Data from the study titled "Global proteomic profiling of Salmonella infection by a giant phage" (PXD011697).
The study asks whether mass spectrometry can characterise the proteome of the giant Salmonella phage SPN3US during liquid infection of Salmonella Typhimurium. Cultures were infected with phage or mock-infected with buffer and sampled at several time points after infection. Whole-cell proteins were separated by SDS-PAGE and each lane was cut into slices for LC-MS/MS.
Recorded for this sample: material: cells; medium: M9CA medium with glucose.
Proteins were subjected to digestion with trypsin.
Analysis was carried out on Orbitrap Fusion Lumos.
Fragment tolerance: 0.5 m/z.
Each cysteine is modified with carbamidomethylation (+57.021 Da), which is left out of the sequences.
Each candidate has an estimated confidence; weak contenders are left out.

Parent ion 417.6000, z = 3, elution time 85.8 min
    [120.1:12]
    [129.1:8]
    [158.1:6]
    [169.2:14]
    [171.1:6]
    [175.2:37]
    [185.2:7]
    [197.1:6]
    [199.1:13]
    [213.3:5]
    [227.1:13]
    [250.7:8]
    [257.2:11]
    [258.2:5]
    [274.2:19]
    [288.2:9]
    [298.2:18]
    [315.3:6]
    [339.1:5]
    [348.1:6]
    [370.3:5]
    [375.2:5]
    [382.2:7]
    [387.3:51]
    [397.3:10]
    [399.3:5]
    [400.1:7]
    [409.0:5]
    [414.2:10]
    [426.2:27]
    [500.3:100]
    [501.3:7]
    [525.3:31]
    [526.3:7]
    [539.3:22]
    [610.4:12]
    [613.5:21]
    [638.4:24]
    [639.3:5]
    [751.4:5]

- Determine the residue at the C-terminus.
  Arginine, i.e. R.

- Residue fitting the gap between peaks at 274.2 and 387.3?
  Subtraction gives 113.1, which matches the residue mass of leucine or isoleucine (L/I) (113.1).

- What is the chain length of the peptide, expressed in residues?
  11 residues.

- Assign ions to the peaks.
  * 175.2 = y1 +R
* 274.2 = y2 +V
* 387.3 = y3 +L
* 500.3 = y4 +L
* 250.7 = y4^2+
* 613.5 = y5 +I
* 197.1 = b2 +VP
* 397.3 = b4 +AE
* 199.1 = b4^2+
* 525.3 = b5 +Q
* 638.4 = b6 +L
* 751.4 = b7 +I
* 539.3 = b10^2+ +LLV
* 158.1 = y1-NH3
* 257.2 = y2-NH3
* 370.3 = y3-NH3
* 169.2 = a2
* 501.3 = y4 iso1
* 526.3 = b5 iso1
* 639.3 = b6 iso1

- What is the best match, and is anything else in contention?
  VPAEQLILLVR
Conf.: 99%

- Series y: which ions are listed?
  y1, y2, y3, y4 and y5.

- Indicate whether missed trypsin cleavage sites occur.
  No, none.